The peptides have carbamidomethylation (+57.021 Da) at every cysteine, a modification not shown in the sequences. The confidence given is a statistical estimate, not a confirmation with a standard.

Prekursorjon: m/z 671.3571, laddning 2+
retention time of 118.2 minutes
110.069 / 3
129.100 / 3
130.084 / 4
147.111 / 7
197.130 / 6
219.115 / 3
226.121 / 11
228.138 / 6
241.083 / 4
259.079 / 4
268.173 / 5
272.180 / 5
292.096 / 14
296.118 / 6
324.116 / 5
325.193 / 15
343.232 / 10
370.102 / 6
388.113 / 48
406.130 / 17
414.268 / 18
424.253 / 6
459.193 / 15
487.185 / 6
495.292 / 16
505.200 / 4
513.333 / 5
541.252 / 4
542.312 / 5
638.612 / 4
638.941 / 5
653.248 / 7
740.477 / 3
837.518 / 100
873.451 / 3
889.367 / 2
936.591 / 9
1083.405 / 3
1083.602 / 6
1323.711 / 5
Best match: EEM[Oxidation]VPVQVAPVK (prob. 99%)
Precursor mass error: -1.0 ppm | Share of listed intensity explained: 66% | Bonds covered: 8 of 11 | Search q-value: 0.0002 | Observed mass: 1340.700 Da | Termini: one end was not made by the enzyme | Order taken from the database: V6-Q7, P10-V11
Identified fragments: 147.111 is y1, 343.232 is y3, 414.268 is y4, 513.333 is y5, 740.477 is y7, 837.518 is y8, 936.591 is y9, 1083.602 is y10, 542.312 is y10^2, 406.130 is b3, 505.200 is b4, 129.100 is y1-18, 130.084 is y1-17, 241.083 is b2-18, 388.113 is b3-18, 487.185 is b4-18, 424.253 is int VPVQ, 495.292 is int PVQVA

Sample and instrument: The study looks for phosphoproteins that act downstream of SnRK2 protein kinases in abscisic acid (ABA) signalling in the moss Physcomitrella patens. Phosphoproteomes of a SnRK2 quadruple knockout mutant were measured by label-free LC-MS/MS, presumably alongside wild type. Conditions of this sample: organism: Physcomitrella patens. Protein cleavage by trypsin. Instrument for these spectra: TripleTOF 5600.